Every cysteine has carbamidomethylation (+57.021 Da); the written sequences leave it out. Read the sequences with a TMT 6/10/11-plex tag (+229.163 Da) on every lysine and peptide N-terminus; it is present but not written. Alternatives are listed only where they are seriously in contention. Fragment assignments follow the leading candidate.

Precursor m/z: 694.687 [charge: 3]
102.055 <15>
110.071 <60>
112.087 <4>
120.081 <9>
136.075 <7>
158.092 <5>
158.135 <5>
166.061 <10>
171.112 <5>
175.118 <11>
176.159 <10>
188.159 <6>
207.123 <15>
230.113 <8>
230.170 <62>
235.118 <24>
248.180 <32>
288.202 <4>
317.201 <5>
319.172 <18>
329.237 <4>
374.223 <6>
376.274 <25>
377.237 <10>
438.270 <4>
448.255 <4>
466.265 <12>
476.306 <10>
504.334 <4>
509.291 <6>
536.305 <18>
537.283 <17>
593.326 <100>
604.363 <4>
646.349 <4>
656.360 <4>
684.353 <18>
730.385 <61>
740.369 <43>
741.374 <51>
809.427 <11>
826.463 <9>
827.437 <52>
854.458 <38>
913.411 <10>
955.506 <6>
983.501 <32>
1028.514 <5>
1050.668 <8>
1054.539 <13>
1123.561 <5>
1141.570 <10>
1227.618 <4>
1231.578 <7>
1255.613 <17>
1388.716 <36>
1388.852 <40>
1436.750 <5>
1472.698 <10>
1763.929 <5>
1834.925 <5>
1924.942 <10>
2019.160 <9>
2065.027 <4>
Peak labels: 376.274 y1 +K, 536.305 y2 +C, 593.326 y3 +G, 730.385 y4 +H, 827.437 y5 +P, 1028.514 y7 +SN, 317.201 b1 +S, 374.223 b2 +G, 537.283 b3 +Y, 684.353 b4 +F, 741.374 b5 +G, 854.458 b6 +L, 983.501 b7 +E, 1054.539 b8 +A, 1141.570 b9 +S, 1255.613 b10 +N, 1123.561 b9-18, 1472.698 b12-17, 509.291 a3, 656.360 a4, 826.463 a6, 955.506 a7, 1227.618 a10, 171.112 int(GL), 207.123 int(PH-28), 235.118 int(PH), 102.055 imm(E), 110.071 imm(H), 120.081 imm(F), 136.075 imm(Y), 230.170 tag ion
Shortlist:
1. SGYFGLEASNPHGCK, 0.99
Mods: only the fixed ones | Calculated monoisotopic mass: 2081.0406 Da | Cleavages seen: 14 of 14 | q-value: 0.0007 | Protein match: Laminin subunit gamma-1 (NEMVEDRAFT_v1g119462, A7SIF3) | Protein positions: 463-477

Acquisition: Origin (species): Nematostella vectensis. Sample details: material: decellularized mesoglea (extracellular matrix). Enzyme used for proteolysis: trypsin. Analysis was carried out on Q Exactive.